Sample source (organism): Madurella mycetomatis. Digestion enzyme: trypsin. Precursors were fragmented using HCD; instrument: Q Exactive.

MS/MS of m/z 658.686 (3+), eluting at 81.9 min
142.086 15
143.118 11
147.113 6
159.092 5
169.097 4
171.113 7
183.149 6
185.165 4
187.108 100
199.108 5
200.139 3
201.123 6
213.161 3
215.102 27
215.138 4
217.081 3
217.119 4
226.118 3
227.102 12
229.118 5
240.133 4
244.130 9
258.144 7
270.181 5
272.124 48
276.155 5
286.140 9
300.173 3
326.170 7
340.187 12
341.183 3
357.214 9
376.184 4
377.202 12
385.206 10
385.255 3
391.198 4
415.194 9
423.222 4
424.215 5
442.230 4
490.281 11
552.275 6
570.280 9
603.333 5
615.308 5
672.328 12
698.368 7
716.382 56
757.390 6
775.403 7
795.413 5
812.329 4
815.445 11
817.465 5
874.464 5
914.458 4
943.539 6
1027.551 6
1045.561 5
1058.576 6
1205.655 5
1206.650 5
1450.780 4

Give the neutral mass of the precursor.
It is 1973.036 Da, since (m/z − 1.00728) × 3 gives that value.

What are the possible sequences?
DVGLVGDLFDKVPELTEK
Estimated confidence: 0.99

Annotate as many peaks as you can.
int. GL-CO at 143.118 | y1 at 147.113 | int. GL at 171.113 | int. LV-CO at 185.165 | a2 at 187.108 | int. PE-CO at 199.108 | int. DL-CO at 201.123 | int. LV at 213.161 | b2 at 215.102 | int. LT at 215.138 | int. PE at 227.102 | int. DL at 229.118 | a3 at 244.130 | y2-H2O at 258.144 | int. VGL at 270.181 | b3 at 272.124 | y2 at 276.155 | int. GDL at 286.140 | int. VPE at 326.170 | int. PEL at 340.187 | a4 at 357.214 | int. DLF at 376.184 | y3 at 377.202 | b4 at 385.206 | int. FDK at 391.198 | y4 at 490.281 | int. PELTE at 570.280 | y10^2 at 603.333 | y6-H2O at 698.368 | y6 at 716.382 | y14^2 at 795.413 | y7 at 815.445 | b17^2 at 914.458 | y8 at 943.539 | y9 at 1058.576 | y10 at 1205.655 | y10 13C at 1206.650

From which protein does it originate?
Probable electron transfer flavoprotein subunit alpha (MMYC01_200105, A0A150ASU2), residues 329 to 346.

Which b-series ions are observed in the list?
b2, b3, b4 and b17.

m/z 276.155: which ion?
The peak at m/z 276.155 is assigned to y2, which represents the last 2 residues (EK), charge 1+.

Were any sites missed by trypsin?
missed=1; after K11.